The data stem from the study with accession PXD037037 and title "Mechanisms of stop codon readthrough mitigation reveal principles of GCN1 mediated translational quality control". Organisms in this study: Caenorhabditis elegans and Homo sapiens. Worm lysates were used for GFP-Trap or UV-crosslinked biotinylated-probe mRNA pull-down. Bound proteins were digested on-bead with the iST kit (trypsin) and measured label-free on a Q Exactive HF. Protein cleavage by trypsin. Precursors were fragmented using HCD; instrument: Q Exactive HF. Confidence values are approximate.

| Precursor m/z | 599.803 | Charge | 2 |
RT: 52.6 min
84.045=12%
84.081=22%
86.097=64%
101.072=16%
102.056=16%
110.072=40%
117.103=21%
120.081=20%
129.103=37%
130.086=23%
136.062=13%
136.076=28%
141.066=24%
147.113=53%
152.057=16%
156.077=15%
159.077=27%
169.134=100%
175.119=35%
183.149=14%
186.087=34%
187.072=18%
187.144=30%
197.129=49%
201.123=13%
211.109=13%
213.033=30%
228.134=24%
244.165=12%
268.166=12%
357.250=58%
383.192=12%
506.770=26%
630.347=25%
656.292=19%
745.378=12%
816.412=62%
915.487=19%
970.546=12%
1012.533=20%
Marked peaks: 86.097: imm L/I | 816.412: y_8 | 357.250: y_3 | 147.113: y_1 | 129.103: y_1-H2O | 159.077: a_2 | 506.770: y_10^2+ | 630.347: y_6 | 130.086: y_1-NH3 | 84.081: imm K-NH3 | 1012.533: y_10 | 915.487: y_9 | 187.072: b_2 | 383.192: b_4 | 745.378: y_7 | 268.166: int. PVA
Candidate: GQ[Deamidated]PVADTGDPIK, probability 0.98
Elemental formula: C51H83N13O20; Matched intensity: 45%; Bond coverage: 7 of 11; Protein's organism: Caenorhabditis elegans